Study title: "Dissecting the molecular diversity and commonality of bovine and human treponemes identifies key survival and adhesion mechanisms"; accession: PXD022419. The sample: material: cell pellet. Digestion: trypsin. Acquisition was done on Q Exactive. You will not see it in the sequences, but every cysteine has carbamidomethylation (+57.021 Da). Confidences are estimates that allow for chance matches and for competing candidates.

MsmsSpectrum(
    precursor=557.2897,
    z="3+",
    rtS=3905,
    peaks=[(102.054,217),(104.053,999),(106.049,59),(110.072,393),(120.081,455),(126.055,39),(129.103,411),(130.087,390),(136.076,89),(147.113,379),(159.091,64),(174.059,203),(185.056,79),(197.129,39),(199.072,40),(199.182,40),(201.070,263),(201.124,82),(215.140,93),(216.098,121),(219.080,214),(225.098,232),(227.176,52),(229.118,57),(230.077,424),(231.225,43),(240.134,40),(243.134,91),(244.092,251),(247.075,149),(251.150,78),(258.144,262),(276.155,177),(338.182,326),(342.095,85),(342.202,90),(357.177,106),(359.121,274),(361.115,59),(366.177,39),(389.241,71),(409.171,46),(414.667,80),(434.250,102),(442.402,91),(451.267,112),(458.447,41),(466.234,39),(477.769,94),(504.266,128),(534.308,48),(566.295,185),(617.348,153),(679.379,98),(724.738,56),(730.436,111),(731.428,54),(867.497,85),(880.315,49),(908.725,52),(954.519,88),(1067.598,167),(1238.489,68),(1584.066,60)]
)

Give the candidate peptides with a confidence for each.
1. MDNEILSHLIDIEK, probability 99%

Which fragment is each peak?
mz,ion
104.053,imm(M)
230.077,internal DN
129.103,y1-H2O
110.072,imm(H)
130.087,y1-NH3
147.113,y1
338.182,internal LSH
359.121,internal DNE
258.144,y2-H2O
244.092,internal NE
225.098,internal SH
102.054,imm(E)
219.080,a2
276.155,y2
1067.598,y9
617.348,y5
247.075,b2
504.266,y4
216.098,internal NE-CO
451.267,internal ILSH
730.436,y6
357.177,internal NEI
434.250,y7++
477.769,y8++
215.140,internal EI-CO
243.134,internal EI
342.202,internal LID
954.519,y8
867.497,y7
201.124,internal LS
251.150,internal HL
389.241,y3
361.115,b3
229.118,internal ID
227.176,internal IL
534.308,y9++
199.182,internal IL-CO

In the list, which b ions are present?
b2 and b3.

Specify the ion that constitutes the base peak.
Peak at m/z 104.053, assigned imm(M): the immonium ion of methionine.